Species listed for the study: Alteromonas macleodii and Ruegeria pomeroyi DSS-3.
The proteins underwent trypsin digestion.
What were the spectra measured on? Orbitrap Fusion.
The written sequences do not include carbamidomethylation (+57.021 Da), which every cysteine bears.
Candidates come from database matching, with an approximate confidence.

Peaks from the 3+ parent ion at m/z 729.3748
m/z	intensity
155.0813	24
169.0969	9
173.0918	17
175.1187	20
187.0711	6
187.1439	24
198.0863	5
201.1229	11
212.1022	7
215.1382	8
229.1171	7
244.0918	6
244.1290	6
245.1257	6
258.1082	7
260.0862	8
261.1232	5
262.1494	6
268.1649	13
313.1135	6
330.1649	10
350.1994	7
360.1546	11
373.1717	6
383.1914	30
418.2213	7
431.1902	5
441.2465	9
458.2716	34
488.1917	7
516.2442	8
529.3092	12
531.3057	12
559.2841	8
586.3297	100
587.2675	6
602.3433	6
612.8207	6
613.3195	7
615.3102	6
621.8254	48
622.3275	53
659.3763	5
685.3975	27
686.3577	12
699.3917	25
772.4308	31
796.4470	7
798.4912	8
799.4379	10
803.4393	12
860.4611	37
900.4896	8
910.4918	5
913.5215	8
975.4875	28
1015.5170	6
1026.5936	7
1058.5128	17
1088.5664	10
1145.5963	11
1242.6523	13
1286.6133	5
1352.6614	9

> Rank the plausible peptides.
  APFDGVVLSGDLDQSVGAPVSR: 99%

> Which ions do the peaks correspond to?
- y1+, 175.1187
- y2+, 262.1494
- y4+, 458.2716
- y5+, 529.3092
- y6+, 586.3297
- y7+, 685.3975
- y8+, 772.4308
- y9+, 900.4896
- y10+, 1015.5170
- b2+, 169.0969
- b4+, 431.1902
- b8+, 799.4379
- b11+, 1058.5128
- b13+, 1286.6133
- y2-NH3+, 245.1257
- y4-NH3+, 441.2465
- internal LS, 201.1229
- internal DL, 229.1171
- internal DQ, 244.0918
- internal SVG, 244.1290
- internal SGD, 260.0862
- internal APV, 268.1649
- internal PFD, 360.1546
- internal LSGD, 373.1717
- internal PFDGV, 516.2442
- internal PFDGVV, 615.3102
Looks chimeric with: TLDIGSDKVLPYMKPTDEPNPALGWR (4+), giving b2+ 215.1382, b3+ 330.1649, y3+ 418.2213, y4+ 531.3057, y5+ 602.3433, y6+ 699.3917, y8+ 910.4918, y12+ 1352.6614